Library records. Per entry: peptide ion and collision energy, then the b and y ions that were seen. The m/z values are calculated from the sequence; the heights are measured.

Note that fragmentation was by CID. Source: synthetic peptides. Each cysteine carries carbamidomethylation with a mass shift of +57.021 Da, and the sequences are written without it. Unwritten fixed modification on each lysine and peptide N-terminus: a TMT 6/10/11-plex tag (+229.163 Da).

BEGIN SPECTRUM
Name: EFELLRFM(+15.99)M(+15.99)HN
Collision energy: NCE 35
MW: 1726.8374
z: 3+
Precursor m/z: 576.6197
[509.300, 12](b6++)  [547.268, 25](y8++)  [635.324, 50](b3)  [656.352, 62](b8++)
[729.870, 62](b9++)  [748.408, 12](b4)  [798.399, 100](b10++)
END SPECTRUM

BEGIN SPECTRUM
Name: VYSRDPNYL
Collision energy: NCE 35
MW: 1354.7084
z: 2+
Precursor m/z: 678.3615
[295.165, 3](y2)  [329.239, 15](b1)  [368.221, 8](b4++)  [425.735, 100](b5++)
[474.261, 2](b6++)  [492.302, 10](b2)  [506.261, 18](y4)  [514.246, 1](y8++)
[531.282, 19](b7++)  [579.334, 7](b3)  [612.814, 44](b8++)  [735.435, 5](b4)
[777.389, 2](y6)  [850.462, 50](b5)  [864.421, 8](y7)  [1027.484, 36](y8)
[1061.558, 5](b7)
END SPECTRUM

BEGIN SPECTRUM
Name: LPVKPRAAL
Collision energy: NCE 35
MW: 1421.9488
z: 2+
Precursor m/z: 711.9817
[343.254, 33](b1)  [440.307, 1](b2)  [448.820, 1](b4++)  [527.330, 8](y5)
[539.375, 2](b3)  [540.858, 32](y8++)  [575.397, 7](b6++)  [610.916, 2](b7++)
[646.434, 6](b8++)  [884.588, 3](y6)  [896.633, 5](b4)  [983.656, 2](y7)
[1080.709, 100](y8)
END SPECTRUM